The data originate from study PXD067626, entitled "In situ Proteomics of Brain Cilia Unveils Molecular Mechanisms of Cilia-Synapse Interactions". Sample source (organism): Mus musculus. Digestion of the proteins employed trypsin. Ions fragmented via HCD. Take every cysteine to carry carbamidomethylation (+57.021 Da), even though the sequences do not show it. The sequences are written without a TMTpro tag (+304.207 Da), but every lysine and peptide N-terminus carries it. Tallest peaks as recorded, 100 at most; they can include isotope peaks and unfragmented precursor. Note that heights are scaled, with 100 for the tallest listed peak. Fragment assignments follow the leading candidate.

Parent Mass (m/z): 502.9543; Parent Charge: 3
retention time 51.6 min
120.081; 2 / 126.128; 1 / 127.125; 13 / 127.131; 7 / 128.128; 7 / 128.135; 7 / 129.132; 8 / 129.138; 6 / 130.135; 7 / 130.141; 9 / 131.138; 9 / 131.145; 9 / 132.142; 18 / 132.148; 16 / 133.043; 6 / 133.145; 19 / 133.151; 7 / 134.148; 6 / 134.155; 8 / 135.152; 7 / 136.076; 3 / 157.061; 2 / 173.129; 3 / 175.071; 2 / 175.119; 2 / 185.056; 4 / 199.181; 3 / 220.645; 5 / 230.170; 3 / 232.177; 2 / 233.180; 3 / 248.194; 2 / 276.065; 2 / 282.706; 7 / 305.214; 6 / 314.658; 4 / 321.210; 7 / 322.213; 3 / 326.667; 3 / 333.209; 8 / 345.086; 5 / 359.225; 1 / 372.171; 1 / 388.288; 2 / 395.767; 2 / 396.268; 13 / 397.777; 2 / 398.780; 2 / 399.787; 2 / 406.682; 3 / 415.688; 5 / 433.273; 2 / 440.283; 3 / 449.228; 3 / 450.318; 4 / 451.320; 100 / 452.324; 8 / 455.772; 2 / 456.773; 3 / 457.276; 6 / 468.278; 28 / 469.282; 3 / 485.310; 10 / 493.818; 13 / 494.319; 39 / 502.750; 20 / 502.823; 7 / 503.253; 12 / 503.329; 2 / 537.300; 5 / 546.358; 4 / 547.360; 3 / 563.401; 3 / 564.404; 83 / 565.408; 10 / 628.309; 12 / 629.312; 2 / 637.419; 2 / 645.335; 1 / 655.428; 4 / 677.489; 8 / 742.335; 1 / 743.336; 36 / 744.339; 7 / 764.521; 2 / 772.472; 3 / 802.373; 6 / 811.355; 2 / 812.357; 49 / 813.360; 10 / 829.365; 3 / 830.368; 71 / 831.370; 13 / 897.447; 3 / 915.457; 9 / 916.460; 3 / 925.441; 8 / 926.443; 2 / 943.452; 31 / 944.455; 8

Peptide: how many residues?
It has 7 residues.

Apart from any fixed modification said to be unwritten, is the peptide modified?
The answer is no.

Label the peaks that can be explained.
y_1+ = 451.320, y_2+ = 564.404, y_2++ = 282.706, y_3+ = 677.489, y_4+ = 764.521, b_1+ = 468.278, b_2+ = 628.309, b_3+ = 743.336, b_4+ = 830.368, b_5+ = 943.452, b_4-H2O+ = 812.357, b_5-H2O+ = 925.441, a_4+ = 802.373, a_5+ = 915.457, internal-CD = 276.065, imm(C(cam)) = 133.043, imm(Y) = 136.076, tag ion = 305.214, reporter = 126.128, reporter = 127.125, reporter = 127.131, reporter = 128.128, reporter = 128.135, reporter = 129.132, reporter = 129.138, reporter = 130.135, reporter = 130.141, reporter = 131.138, reporter = 131.145, reporter = 132.142, reporter = 132.148, reporter = 133.145, reporter = 133.151, reporter = 134.148, reporter = 134.155, reporter = 135.152, y_1+ isotope = 452.324, b_1+ isotope = 469.282, y_2+ isotope = 565.408, b_2+ isotope = 629.312, b_3+ isotope = 744.339, b_4-H2O+ isotope = 813.360, b_4+ isotope = 831.370, a_5+ isotope = 916.460, b_5-H2O+ isotope = 926.443, b_5+ isotope = 944.455

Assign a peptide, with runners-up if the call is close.
YCDSLLK
Estimated confidence: very high, 99%
Next best: none in contention

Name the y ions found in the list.
y1, y2, y3 and y4.

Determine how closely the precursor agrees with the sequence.
The calculated m/z equals 502.9542; accordingly, the error equals +0.1 ppm.

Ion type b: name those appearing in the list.
b1, b2, b3, b4 and b5.

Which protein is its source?
Cullin-1 (Cul1, Q9WTX6), residues 425 to 431.